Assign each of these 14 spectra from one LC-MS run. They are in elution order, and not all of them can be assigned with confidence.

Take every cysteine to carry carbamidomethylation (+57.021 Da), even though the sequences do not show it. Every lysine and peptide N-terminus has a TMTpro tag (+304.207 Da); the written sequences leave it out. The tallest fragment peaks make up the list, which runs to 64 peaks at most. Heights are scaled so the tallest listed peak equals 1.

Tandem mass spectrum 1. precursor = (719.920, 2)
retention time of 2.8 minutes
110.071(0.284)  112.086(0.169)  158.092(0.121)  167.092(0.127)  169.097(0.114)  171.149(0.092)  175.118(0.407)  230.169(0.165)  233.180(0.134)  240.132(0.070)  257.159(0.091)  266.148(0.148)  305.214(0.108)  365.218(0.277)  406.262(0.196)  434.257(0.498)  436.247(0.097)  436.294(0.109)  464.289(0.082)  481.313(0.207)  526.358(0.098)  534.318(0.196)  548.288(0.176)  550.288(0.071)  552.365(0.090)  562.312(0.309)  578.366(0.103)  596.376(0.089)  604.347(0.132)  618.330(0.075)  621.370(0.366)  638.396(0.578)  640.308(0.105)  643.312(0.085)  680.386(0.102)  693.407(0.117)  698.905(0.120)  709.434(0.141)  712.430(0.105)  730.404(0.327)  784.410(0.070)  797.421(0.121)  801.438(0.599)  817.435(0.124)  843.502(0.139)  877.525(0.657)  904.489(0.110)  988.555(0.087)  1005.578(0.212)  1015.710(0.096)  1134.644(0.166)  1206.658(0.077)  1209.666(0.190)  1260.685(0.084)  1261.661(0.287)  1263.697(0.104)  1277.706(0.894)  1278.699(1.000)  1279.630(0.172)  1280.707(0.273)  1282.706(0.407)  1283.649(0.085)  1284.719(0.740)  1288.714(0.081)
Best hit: Q(+0.98)QPAAPPAVVR
Confidence: 0.99
Formula: C58[13C]7H108N16[15N]2O18
Order not shown by the fragments: P3-A4, P6-V10
Peak labels: 175.12 [y1], 638.40 [y6], 709.43 [y7], 877.53 [y9], 1005.58 [y10], 434.26 [b1], 562.31 [b2], 730.40 [b4], 801.44 [b5], 158.09 [y1-NH3], 257.16 [y2-NH3], 621.37 [y6-NH3], 988.56 [y10-NH3], 784.41 [b5-NH3], 406.26 [a1], 534.32 [a2], 240.13 [internal-PAA], 266.15 [internal-APP], 365.22 [internal-PPAV], 112.09 [imm R-NH3], 305.21 [intact tag]

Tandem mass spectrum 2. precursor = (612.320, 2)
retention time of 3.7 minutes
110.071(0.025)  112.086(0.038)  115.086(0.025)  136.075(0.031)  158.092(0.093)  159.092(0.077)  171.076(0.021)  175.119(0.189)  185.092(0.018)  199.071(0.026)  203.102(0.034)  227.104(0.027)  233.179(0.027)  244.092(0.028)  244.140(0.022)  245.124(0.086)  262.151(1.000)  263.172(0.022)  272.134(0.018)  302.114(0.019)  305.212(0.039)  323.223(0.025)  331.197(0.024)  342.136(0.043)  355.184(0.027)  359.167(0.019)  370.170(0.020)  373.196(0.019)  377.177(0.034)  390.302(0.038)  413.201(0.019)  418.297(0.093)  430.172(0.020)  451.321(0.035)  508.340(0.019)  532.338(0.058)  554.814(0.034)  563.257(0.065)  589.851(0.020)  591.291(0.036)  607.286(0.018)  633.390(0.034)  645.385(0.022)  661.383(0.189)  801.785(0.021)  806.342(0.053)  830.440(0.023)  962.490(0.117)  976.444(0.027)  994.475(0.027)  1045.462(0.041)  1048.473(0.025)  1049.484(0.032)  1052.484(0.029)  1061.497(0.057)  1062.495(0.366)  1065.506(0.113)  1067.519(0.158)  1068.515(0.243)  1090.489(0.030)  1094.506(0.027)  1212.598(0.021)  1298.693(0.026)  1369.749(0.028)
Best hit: LNEWDSR
Confidence: 0.99
Formula: C47[13C]7H83N13[15N]2O17
Cleavage: one end was not made by the enzyme
Order not shown by the fragments: none
Peak labels: 175.12 [y1], 262.15 [y2], 377.18 [y3], 563.26 [y4], 806.34 [y6], 418.30 [b1], 532.34 [b2], 661.38 [b3], 962.49 [b5], 158.09 [y1-NH3], 244.14 [y2-H2O], 245.12 [y2-NH3], 359.17 [y3-H2O], 830.44 [b4-NH3], 390.30 [a1], 633.39 [a3], 244.09 [internal-NE], 302.11 [internal-WD], 430.17 [internal-NEW], 112.09 [imm R-NH3], 159.09 [imm W], 305.21 [intact tag]

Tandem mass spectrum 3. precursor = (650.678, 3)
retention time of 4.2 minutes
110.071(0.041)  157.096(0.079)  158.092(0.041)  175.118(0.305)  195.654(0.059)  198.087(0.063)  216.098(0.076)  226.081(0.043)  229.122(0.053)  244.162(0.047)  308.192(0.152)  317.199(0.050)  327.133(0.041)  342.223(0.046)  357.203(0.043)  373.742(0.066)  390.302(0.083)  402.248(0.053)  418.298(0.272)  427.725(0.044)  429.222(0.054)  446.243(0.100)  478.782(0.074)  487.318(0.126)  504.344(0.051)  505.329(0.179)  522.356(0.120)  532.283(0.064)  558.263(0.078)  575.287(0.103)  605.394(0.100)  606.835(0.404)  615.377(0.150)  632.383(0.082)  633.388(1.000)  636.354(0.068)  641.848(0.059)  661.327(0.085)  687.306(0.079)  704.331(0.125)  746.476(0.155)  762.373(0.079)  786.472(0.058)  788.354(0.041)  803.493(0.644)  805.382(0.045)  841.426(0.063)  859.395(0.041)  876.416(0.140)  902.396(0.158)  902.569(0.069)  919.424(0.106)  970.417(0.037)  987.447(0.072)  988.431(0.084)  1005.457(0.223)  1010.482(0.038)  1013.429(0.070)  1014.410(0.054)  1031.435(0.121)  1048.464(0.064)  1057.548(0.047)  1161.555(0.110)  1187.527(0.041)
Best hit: LSQIGVENTEENR(+0.98)R
Confidence: 0.90
Formula: C74[13C]7H137N23[15N]2O30
Order not shown by the fragments: N12-R13
Peak labels: 175.12 [y1], 446.24 [y3], 575.29 [y4], 704.33 [y5], 805.38 [y6], 919.42 [y7], 1048.46 [y8], 418.30 [b1], 505.33 [b2], 633.39 [b3], 746.48 [b4], 803.49 [b5], 902.57 [b6], 158.09 [y1-NH3], 429.22 [y3-NH3], 558.26 [y4-NH3], 687.31 [y5-NH3], 788.35 [y6-NH3], 902.40 [y7-NH3], 1031.44 [y8-NH3], 1187.53 [y10-NH3], 487.32 [b2-H2O], 615.38 [b3-H2O], 786.47 [b5-NH3], 390.30 [a1], 605.39 [a3], 157.10 [internal-GV], 198.09 [internal-SQ-H2O], 216.10 [internal-SQ]

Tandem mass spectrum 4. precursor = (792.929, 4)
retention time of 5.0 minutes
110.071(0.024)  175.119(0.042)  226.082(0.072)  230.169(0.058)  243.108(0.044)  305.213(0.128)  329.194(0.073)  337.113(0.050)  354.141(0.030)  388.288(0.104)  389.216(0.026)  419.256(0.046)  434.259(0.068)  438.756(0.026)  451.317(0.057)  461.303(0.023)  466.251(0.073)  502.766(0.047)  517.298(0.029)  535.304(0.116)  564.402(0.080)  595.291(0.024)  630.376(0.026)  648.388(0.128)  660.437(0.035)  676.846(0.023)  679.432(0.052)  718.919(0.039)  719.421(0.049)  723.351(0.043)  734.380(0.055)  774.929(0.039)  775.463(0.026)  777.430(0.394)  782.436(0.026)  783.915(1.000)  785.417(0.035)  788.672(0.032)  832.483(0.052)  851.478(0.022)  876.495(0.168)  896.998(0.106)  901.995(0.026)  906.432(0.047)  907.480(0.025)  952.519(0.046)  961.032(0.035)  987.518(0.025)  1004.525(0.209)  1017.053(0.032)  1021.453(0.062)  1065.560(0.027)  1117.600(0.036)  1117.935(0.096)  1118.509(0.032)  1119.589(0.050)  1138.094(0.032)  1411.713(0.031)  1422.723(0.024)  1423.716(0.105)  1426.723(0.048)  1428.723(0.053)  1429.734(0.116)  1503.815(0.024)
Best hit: ETLEVENQQEGGLKPLAQEHGPR at M+1
Confidence: 0.99
Formula: C124[13C]14H225N35[15N]4O45
Order not shown by the fragments: E6-N7, L16-A17, G21-P22
Peak labels: 175.12 [y1], 329.19 [y3], 466.25 [y4], 595.29 [y5], 723.35 [y6], 907.48 [y8], 1004.53 [y9], 502.77 [y9^2], 718.92 [y10^2], 775.46 [y11^2], 832.48 [y13^2], 897.00 [y14^2], 961.03 [y15^2], 434.26 [b1], 535.30 [b2], 648.39 [b3], 777.43 [b4], 876.50 [b5], 1119.59 [b7], 952.52 [y15-NH3^2], 1138.09 [y18-NH3^2], 517.30 [b2-H2O], 630.38 [b3-H2O], 987.52 [b6-H2O], 660.44 [internal-GGLK], 110.07 [imm H], 305.21 [intact tag], 719.42 [y10^2 isotope]

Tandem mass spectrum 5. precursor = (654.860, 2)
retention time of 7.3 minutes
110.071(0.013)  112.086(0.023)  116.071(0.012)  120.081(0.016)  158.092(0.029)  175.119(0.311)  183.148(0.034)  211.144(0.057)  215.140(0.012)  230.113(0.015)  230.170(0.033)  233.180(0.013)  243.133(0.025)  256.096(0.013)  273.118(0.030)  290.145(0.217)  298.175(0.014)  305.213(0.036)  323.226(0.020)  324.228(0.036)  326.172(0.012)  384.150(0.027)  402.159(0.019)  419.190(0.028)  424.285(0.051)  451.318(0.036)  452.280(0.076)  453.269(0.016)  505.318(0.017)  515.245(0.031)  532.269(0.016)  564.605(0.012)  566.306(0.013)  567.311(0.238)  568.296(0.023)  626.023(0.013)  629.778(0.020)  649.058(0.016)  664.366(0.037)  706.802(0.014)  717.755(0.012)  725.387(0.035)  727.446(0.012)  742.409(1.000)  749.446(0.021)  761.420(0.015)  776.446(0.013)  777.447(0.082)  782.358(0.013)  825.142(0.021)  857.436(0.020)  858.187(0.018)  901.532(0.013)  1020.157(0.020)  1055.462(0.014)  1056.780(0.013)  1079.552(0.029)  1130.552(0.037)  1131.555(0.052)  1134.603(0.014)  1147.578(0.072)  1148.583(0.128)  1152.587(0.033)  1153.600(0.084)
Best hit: FDPIIEDR
Confidence: 0.99
Formula: C53[13C]7H94N12[15N]2O18
Cleavage: one end was not made by the enzyme
Order not shown by the fragments: none
Peak labels: 175.12 [y1], 290.15 [y2], 419.19 [y3], 532.27 [y4], 742.41 [y6], 857.44 [y7], 452.28 [b1], 567.31 [b2], 664.37 [b3], 777.45 [b4], 1134.60 [b7], 158.09 [y1-NH3], 273.12 [y2-NH3], 402.16 [y3-NH3], 515.25 [y4-NH3], 725.39 [y6-NH3], 424.29 [a1], 183.15 [internal-PI-CO], 211.14 [internal-PI], 215.14 [internal-IE-CO], 243.13 [internal-IE], 324.23 [internal-PII], 326.17 [internal-DPI], 453.27 [internal-PIIE], 568.30 [internal-PIIED], 112.09 [imm R-NH3], 120.08 [imm F], 305.21 [intact tag]

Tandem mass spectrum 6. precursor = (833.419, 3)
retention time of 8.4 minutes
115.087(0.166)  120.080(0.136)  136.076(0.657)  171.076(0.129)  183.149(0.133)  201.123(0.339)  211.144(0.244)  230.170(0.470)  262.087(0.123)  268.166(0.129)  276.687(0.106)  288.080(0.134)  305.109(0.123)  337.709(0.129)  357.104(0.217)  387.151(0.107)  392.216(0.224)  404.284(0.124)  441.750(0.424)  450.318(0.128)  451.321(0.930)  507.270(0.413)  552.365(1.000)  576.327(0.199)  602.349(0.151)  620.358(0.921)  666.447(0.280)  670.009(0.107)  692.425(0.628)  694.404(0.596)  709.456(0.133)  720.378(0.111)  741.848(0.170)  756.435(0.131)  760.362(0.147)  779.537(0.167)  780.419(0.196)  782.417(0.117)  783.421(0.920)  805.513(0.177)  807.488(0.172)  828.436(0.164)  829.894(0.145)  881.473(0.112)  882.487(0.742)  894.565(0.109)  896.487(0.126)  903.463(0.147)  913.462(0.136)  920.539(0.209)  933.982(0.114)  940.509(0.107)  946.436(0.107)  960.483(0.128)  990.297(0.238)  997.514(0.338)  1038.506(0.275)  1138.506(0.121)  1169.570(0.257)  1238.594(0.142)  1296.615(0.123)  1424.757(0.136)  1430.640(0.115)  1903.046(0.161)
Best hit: DSLYVDGDCTMDIRTK at M+1
Confidence: 0.90
Formula: C93[13C]14H175N23[15N]4O36S2
Order not shown by the fragments: D1-S2, G7-D8, C9-T10, M11-R14
Peak labels: 451.32 [y1], 552.37 [y2], 276.69 [y2^2], 507.27 [b2], 620.36 [b3], 783.42 [b4], 882.49 [b5], 997.51 [b6], 1169.57 [b8], 1430.64 [b10], 576.33 [y7-NH3^2], 602.35 [b3-H2O], 201.12 [internal-SL], 262.09 [internal-CT], 288.08 [internal-DGD], 387.15 [internal-VDGD], 136.08 [imm Y]

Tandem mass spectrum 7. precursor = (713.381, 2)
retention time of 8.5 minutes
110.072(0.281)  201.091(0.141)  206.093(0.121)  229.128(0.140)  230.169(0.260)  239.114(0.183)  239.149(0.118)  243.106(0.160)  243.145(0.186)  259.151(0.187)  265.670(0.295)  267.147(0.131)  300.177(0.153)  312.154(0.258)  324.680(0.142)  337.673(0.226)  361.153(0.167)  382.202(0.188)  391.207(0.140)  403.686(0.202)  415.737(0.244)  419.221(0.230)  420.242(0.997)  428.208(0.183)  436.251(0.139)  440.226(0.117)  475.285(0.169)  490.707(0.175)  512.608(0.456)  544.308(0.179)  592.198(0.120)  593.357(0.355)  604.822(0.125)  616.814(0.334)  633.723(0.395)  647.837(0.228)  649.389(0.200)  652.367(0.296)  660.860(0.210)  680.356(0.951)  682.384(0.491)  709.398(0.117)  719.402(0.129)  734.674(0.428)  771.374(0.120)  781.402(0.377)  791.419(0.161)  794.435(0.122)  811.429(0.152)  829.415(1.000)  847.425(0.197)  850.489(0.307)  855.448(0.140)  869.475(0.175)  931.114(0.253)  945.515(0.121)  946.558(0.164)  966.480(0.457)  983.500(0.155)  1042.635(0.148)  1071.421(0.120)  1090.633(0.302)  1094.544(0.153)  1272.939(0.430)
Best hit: DPYTGQQISL
Confidence: 0.98
Formula: C57[13C]7H101N13[15N]2O21
Cleavage: one end was not made by the enzyme
Order not shown by the fragments: P2-Y3, G5-Q6, I8-L10
Peak labels: 420.24 [b1], 680.36 [b3], 781.40 [b4], 966.48 [b6], 1094.54 [b7], 652.37 [a3]

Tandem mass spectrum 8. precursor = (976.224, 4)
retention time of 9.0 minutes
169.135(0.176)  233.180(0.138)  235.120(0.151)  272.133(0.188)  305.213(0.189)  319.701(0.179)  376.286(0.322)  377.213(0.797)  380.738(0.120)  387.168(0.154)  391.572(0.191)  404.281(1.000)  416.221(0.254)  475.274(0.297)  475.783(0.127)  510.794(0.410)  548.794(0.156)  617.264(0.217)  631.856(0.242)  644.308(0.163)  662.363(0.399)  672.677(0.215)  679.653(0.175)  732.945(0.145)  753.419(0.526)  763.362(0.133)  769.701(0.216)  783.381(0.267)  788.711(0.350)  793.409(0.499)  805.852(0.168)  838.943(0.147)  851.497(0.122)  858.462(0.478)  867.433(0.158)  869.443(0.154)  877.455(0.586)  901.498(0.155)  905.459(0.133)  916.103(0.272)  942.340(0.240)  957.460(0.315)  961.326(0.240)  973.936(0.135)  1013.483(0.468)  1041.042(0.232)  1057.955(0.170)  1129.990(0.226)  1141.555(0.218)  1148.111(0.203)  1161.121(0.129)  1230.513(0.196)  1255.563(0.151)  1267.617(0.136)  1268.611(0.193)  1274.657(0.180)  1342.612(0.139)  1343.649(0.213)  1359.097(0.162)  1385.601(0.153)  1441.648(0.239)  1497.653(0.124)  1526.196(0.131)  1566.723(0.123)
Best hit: VPHDPVALEEHFRDDDEGPVSNQGYMPYLNR at M+1
Confidence: 0.90
Formula: C165[13C]7H255N45[15N]2O55S
Order not shown by the fragments: P2-H3, L8-E9, H11-V20, S21-N22, G24-Y25, P27-R31
Peak labels: 662.36 [y5], 793.41 [y6], 1013.48 [y8], 1141.56 [y9], 1342.61 [y11], 1255.56 [y21^2], 1526.20 [y26^2], 404.28 [b1], 319.70 [b3^2], 753.42 [b4], 377.21 [b4^2], 475.27 [b6^2], 510.79 [b7^2], 631.86 [b9^2], 272.13 [y2-NH3], 376.29 [a1], 305.21 [intact tag]

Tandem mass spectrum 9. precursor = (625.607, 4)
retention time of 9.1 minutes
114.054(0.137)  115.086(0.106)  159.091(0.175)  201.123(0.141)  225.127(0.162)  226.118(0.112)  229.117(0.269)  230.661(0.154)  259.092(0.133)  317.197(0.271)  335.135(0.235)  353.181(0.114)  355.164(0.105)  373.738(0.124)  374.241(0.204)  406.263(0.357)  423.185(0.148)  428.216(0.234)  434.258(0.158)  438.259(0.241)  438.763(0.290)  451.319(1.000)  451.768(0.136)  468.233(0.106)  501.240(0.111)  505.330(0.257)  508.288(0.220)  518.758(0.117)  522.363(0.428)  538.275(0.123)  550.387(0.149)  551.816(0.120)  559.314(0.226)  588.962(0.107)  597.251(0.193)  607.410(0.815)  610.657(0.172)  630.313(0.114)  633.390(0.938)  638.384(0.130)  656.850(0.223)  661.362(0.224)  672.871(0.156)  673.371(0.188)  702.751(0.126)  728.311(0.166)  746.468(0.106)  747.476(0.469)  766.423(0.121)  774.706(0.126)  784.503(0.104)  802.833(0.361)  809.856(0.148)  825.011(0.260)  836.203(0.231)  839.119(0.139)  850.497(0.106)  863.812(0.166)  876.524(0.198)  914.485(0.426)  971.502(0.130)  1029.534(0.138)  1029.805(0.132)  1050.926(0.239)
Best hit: TVQIEASTVEIEERGVK at M+3
Confidence: 0.75
Peak labels: 451.32 [y1], 550.39 [y2], 607.41 [y3], 406.26 [b1], 505.33 [b2], 633.39 [b3], 746.47 [b4], 747.48 [b4 isotope]

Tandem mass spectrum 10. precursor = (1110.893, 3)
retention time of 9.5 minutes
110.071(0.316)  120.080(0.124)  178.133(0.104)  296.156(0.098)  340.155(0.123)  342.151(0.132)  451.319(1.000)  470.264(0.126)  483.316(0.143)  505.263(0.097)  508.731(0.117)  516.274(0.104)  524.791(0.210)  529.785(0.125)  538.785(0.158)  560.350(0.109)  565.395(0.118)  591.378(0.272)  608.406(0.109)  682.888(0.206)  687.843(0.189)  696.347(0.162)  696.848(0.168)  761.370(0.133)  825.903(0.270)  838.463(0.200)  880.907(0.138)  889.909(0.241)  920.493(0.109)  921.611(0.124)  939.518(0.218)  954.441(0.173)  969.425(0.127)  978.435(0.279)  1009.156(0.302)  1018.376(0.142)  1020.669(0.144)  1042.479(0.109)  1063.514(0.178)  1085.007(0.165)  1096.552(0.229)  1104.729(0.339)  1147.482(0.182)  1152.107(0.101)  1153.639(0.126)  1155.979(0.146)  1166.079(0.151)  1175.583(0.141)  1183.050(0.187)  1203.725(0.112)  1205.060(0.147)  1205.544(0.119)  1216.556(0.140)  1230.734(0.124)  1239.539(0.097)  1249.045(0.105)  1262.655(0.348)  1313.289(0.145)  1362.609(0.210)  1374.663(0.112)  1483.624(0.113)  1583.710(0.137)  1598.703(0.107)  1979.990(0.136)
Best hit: EYLQTHWEEEECQ(+0.98)QDVSLLRK at M+1
Confidence: 0.25
Also possible: EYLQTHWEEEECQQ(+0.98)DVSLLRK at M+1 - 0.25
Peak labels, assuming the first: 451.32 [y1], 838.46 [b4], 939.52 [b5], 538.79 [b6^2], 1262.66 [b7], 696.35 [b8^2], 889.91 [b11^2], 1155.98 [b15^2], 1205.54 [b16^2], 1249.05 [b17^2], 529.79 [b6-H2O^2], 1374.66 [b8-NH3], 687.84 [b8-NH3^2], 880.91 [b11-H2O^2], 1147.48 [b15-NH3^2], 110.07 [imm H], 696.85 [b8^2 isotope]

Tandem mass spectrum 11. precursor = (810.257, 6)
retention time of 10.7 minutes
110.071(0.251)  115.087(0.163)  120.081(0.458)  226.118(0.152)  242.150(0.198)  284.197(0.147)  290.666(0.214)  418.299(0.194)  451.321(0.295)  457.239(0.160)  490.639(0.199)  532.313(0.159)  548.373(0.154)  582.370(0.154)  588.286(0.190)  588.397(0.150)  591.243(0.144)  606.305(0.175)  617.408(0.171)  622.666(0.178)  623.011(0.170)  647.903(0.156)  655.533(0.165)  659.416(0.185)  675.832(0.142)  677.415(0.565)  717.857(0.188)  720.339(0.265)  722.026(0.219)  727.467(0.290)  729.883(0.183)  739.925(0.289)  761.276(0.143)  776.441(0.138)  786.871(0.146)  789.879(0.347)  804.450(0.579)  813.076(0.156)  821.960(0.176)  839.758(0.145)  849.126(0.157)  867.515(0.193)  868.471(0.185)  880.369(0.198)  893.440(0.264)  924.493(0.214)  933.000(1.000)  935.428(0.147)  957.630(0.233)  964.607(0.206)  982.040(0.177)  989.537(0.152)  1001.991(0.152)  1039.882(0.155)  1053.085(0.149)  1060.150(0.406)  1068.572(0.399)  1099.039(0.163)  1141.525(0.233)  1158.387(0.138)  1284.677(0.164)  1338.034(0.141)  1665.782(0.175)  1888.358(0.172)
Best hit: KQQGLEDAEQELLSDDASSVSQIQSQTQSPQNVPEK at M+2
Confidence: 0.55
Peak labels: 451.32 [y1], 677.42 [y3], 582.37 [b5^2], 739.93 [b8^2], 804.45 [b9^2], 868.47 [b10^2], 933.00 [b11^2], 989.54 [b12^2], 659.42 [y3-H2O], 924.49 [b11-NH3^2], 457.24 [internal-SQIQ]

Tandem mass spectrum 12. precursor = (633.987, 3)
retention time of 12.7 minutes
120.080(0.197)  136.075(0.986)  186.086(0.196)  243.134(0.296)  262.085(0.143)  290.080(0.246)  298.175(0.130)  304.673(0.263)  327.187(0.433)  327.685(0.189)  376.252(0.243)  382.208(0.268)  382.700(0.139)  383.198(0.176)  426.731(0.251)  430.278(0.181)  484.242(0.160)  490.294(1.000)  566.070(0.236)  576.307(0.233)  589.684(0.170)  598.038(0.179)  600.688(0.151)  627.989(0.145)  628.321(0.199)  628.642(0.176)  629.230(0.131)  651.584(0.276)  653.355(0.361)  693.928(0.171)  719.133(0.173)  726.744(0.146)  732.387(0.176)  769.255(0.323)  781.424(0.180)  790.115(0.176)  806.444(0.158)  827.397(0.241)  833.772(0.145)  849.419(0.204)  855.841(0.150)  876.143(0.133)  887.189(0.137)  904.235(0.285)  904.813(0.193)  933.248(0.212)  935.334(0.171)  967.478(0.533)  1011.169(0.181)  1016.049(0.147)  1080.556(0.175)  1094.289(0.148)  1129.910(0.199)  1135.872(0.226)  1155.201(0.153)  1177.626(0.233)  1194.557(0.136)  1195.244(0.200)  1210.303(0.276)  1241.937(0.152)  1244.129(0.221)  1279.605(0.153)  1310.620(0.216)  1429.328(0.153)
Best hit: ANYQADLANITCEI
Confidence: 0.80
Peak labels: 376.25 [b1], 490.29 [b2], 653.36 [b3], 781.42 [b4], 967.48 [b6], 1080.56 [b7], 243.13 [y2-H2O], 627.99 [precursor-H2O^3], 136.08 [imm Y], 628.32 [precursor-H2O^3 isotope]

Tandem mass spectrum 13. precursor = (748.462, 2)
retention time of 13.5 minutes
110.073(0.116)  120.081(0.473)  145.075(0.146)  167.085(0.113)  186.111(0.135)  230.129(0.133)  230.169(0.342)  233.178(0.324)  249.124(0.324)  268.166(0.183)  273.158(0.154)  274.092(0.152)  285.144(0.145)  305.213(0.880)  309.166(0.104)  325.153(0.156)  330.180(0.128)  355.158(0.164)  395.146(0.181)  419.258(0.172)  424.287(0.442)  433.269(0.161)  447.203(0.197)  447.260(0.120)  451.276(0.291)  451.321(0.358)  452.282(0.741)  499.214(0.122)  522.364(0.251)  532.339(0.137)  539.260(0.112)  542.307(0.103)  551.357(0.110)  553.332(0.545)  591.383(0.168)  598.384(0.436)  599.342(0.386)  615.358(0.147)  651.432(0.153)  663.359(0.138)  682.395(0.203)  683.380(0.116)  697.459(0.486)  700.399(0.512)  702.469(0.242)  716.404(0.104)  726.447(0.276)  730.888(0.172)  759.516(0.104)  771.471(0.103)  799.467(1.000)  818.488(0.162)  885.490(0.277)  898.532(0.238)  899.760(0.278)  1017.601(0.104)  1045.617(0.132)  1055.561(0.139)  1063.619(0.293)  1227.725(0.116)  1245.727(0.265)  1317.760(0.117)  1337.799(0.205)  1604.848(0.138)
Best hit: FTFVVFK
Confidence: 0.99
Formula: C63[13C]14H116N10[15N]4O15
Cleavage: one end was not made by the enzyme
Order not shown by the fragments: none
Peak labels: 451.32 [y1], 598.38 [y2], 697.46 [y3], 452.28 [b1], 553.33 [b2], 700.40 [b3], 799.47 [b4], 898.53 [b5], 1045.62 [b6], 682.40 [b3-H2O], 424.29 [a1], 771.47 [a4], 447.26 [internal-TFVV], 120.08 [imm F], 305.21 [intact tag]

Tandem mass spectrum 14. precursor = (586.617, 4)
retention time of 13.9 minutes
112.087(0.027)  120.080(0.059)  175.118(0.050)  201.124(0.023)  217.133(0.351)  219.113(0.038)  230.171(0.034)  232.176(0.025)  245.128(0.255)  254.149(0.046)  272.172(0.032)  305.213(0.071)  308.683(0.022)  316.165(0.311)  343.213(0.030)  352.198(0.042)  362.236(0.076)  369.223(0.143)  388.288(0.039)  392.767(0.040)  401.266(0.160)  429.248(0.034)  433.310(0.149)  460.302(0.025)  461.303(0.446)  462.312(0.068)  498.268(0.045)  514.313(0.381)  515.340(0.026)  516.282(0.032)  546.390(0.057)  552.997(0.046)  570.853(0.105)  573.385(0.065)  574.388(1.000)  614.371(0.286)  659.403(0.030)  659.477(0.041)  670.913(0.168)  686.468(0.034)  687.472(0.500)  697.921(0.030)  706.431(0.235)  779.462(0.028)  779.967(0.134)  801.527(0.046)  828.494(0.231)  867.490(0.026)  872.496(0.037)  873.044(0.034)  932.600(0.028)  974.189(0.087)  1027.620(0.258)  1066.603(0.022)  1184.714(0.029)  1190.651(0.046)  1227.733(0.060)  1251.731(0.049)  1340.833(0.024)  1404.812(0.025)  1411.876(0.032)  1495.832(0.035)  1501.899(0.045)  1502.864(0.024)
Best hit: GVLIPFALSLPEKPPR at M+1
Confidence: 0.99
Formula: C99[13C]14H186N22[15N]4O26
Order not shown by the fragments: P11-E12
Peak labels: 175.12 [y1], 272.17 [y2], 369.22 [y3], 801.53 [y4], 401.27 [y4^2], 1027.62 [y6], 514.31 [y6^2], 343.21 [y6^3], 570.85 [y7^2], 1227.73 [y8], 614.37 [y8^2], 1340.83 [y9], 670.91 [y9^2], 706.43 [y10^2], 779.97 [y11^2], 828.49 [y12^2], 362.24 [b1], 461.30 [b2], 574.39 [b3], 687.47 [b4], 352.20 [y3-NH3], 697.92 [y10-NH3^2], 433.31 [a2], 546.39 [a3], 659.48 [a4], 201.12 [internal-LS], 217.13 [internal-PF-CO], 219.11 [internal-FA], 245.13 [internal-PF], 316.17 [internal-PFA], 429.25 [internal-IPFA], 516.28 [internal-PFALS], 659.40 [internal-PEK], 112.09 [imm R-NH3], 120.08 [imm F], 305.21 [intact tag]

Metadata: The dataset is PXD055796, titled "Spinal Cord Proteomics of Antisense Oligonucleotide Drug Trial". The material is from Homo sapiens. Sample details: run type: fraction series; material: spinal cord tissue; extract: high-pH reversed-phase peptide fraction; fraction: 58. The enzyme used for digestion was trypsin. These are HCD spectra acquired on Orbitrap Astral.